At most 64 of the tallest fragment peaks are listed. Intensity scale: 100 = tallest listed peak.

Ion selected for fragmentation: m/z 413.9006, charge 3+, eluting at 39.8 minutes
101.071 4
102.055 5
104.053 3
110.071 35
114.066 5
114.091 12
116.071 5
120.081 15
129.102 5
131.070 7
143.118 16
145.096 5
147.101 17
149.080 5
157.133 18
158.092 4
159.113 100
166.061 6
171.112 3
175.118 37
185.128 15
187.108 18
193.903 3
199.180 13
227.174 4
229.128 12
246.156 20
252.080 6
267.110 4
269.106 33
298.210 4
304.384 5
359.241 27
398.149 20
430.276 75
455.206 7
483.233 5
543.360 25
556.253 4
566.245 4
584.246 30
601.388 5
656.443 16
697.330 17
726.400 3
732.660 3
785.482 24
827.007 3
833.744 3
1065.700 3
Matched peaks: 175.118 [y1] | 246.156 [y2] | 359.241 [y3] | 430.276 [y4] | 543.360 [y5] | 656.443 [y6] | 785.482 [y7] | 187.108 [b2] | 455.206 [b4] | 584.246 [b5] | 697.330 [b6] | 158.092 [y1-NH3] | 229.128 [y2-NH3] | 566.245 [b5-H2O] | 159.113 [a2] | 556.253 [a5] | 157.133 [IA-CO internal] | 185.128 [IA internal] | 199.180 [II-CO internal] | 227.174 [II internal] | 267.110 [HE internal] | 269.106 [MH internal] | 298.210 [IIA internal] | 398.149 [MHE internal] | 102.055 [imm. E] | 104.053 [imm. M] | 110.071 [imm. H]
First choice: SVMHEIIALAR - 0.99
Modifications: none; Elemental formula: C54H94N16O15S; Calculated mass: 1238.6805 Da; Precursor error: -0.4 ppm; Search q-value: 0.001; Measured neutral mass: 1238.680 Da; Order taken from the database: S1-V2, M3-H4

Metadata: The biological source of the sample is Prorocentrum donghaiense. Experimental condition: material: cells (field phytoplankton); setting: coastal sea, dinoflagellate bloom area; extract: tryptic peptides, high-pH reversed-phase fraction. Protease for the digest: trypsin. Setup: Q Exactive HF, HCD.